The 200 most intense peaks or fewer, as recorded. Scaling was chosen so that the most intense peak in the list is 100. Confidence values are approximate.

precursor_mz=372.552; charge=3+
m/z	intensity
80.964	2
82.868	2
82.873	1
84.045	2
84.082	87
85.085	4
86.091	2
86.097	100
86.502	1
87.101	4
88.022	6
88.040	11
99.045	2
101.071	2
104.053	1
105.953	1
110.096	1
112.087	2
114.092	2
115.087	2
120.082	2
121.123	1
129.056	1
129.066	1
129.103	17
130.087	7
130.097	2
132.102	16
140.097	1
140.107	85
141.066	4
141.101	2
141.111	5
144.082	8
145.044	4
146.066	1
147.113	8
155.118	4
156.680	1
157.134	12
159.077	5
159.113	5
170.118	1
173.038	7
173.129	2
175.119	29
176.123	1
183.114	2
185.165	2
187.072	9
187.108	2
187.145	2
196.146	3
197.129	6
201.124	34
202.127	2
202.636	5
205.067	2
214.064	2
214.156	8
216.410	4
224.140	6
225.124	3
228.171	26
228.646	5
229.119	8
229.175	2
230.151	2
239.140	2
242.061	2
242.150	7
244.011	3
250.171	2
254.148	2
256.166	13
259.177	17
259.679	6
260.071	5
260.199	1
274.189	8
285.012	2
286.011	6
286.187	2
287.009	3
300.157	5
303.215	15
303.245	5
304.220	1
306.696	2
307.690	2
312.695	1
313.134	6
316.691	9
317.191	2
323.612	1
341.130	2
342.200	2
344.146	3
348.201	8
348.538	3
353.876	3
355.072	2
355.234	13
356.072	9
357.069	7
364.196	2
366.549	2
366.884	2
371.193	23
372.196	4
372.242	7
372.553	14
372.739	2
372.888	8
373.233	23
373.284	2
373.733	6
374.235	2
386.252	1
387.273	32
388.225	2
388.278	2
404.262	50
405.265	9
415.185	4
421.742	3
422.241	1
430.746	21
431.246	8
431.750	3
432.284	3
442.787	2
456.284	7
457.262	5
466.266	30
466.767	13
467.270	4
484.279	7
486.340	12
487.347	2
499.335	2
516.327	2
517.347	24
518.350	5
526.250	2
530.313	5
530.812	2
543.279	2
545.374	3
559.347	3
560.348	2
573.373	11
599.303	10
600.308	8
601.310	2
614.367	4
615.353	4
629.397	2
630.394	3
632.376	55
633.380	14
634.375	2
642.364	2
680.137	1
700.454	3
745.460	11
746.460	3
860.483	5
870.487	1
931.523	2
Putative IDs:
#1 K[Propionyl]ADIDLTKR | probable, 90%
PTMs: propionylation on K1
Calculated monoisotopic mass: 1114.6346 Da
Matched intensity: 58%
Cleavages seen: 8 of 8
Measured neutral mass: 1114.634 Da
Order not shown by the fragments: none
Matched peaks: y1 (175.119), y2 (303.215), y3 (404.262), y3 2+ (202.636), y4 (517.347), y4 2+ (259.177), y5 (632.376), y5 2+ (316.691), y6 (745.460), y7 (860.483), y7 2+ (430.746), y8 (931.523), y8 2+ (466.266), b2 (256.166), b4 (484.279), b5 (599.303), b5 2+ (300.157), y2-NH3 (286.187), y3-H2O (386.252), y4-H2O (499.335), y4-H2O 2+ (250.171), y5-H2O (614.367), y5-NH3 (615.353), y5-H2O 2+ (307.690), y7-H2O 2+ (421.742), y8-H2O 2+ (457.262), b2-NH3 (239.140), a1 (157.134), a2 (228.171), a4 (456.284), prec-H2O 3+ (366.549), prec 3+ (372.553), AD-CO internal (159.077), AD internal (187.072), DI-CO internal (201.124), DI internal (229.119), TK internal (230.151), DID internal (344.146), ADID internal (415.185), immonium K-NH3 (84.082), immonium L/I (86.097), immonium D (88.040), immonium R-NH3 (112.087), immonium K-NH3 iso1 (85.085), immonium L/I iso1 (87.101), y1 iso1 (176.123), DI-CO internal iso1 (202.127), a2 iso1 (229.175), y4 2+ iso1 (259.679), y2 iso1 (304.220), y5 2+ iso1 (317.191), prec-H2O 3+ iso1 (366.884), prec 3+ iso1 (372.888), y3 iso1 (405.265), y7-H2O 2+ iso1 (422.241), y7 2+ iso1 (431.246), y7 2+ iso2 (431.750), y8 2+ iso1 (466.767), y8 2+ iso2 (467.270), y4 iso1 (518.350), y5 iso1 (633.380), y6 iso1 (746.460)

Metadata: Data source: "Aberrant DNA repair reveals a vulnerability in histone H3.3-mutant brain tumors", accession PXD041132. Organism of origin: Homo sapiens. Sample details: strain: U2OS; material: cells (histone gel bands from total extract). The enzyme used for digestion was trypsin. Precursors were fragmented using HCD; instrument: Q Exactive HF.